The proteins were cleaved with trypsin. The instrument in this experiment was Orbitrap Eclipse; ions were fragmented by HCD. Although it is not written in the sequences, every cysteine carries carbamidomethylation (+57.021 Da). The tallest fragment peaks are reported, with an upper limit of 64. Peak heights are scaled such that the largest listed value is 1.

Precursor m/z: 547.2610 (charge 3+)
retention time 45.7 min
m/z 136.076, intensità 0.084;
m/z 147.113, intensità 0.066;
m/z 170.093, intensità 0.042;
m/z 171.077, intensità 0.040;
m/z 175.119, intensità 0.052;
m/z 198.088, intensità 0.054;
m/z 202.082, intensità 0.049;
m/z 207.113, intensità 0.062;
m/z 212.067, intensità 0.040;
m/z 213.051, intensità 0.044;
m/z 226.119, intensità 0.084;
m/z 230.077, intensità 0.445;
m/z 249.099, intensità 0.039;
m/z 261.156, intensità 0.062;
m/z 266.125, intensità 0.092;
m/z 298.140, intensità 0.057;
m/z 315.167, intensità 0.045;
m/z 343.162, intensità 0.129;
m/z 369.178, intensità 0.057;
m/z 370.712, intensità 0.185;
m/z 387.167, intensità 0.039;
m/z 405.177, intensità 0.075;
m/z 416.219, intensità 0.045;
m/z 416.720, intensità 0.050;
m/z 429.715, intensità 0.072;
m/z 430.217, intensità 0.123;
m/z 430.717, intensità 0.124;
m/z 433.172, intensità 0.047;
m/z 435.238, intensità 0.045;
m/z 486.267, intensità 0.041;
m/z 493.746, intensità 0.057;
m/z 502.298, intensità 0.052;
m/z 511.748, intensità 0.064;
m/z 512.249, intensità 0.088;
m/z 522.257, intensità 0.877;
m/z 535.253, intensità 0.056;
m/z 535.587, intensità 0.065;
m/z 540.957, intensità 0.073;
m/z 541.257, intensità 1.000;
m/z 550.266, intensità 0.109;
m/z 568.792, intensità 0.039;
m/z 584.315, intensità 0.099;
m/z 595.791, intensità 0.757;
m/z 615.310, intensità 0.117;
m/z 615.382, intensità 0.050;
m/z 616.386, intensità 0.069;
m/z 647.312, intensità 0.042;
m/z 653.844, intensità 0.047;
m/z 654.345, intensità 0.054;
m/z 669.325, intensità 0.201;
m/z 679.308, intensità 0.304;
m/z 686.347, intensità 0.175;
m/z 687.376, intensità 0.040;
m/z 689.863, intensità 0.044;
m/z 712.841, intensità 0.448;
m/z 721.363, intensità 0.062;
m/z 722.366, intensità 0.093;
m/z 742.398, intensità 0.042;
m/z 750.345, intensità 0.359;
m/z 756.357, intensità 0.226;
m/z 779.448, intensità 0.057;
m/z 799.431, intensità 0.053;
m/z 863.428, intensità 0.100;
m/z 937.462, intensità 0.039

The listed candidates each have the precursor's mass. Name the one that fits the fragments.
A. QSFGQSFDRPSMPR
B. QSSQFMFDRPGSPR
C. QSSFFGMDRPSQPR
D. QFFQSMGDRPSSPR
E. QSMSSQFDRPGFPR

(C)

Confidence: confident, 99%
Peak labels: 175.119 [y1], 198.088 [b2-H2O], 226.119 [int. QP], 370.712 [y6^2], 433.172 [b4-NH3], 493.746 [y8^2], 522.257 [y9^2], 541.257 [precursor-H2O^3], 584.315 [y5], 595.791 [y10^2], 669.325 [y11^2], 712.841 [y12^2], 756.357 [y13^2]
Likely co-fragmented peptide: DNLAEDIM(ox)R (2+), giving 230.077 [b2], 343.162 [b3], 435.238 [y3], 550.266 [y4], 679.308 [y5], 750.345 [y6], 863.428 [y7]